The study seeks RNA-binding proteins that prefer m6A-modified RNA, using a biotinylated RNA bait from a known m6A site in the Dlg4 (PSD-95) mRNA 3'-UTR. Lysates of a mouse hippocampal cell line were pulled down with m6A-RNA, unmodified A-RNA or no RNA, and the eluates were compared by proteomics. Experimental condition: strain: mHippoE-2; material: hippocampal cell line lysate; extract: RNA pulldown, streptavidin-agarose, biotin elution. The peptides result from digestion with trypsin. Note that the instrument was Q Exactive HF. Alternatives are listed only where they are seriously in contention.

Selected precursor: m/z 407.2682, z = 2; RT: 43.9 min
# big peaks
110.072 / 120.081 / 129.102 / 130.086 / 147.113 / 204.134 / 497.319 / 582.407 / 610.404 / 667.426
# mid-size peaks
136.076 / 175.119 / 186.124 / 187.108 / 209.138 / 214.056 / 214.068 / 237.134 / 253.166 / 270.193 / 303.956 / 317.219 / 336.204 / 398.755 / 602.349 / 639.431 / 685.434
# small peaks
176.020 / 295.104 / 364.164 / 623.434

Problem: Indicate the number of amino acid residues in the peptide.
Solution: Its length is 7 residues.

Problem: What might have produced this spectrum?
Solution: {"IRLNLGK": "90%"}

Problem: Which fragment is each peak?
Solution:
147.113: y1
204.134: y2
317.219: y3
270.193: b2
497.319: b4
610.404: b5
667.426: b6
129.102: y1-H2O
130.086: y1-NH3
186.124: y2-H2O
187.108: y2-NH3
253.166: b2-NH3
582.407: a5
639.431: a6
398.755: precursor-NH3++

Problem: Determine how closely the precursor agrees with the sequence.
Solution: The m/z should be 407.2689 in theory, so the error is -1.7 ppm.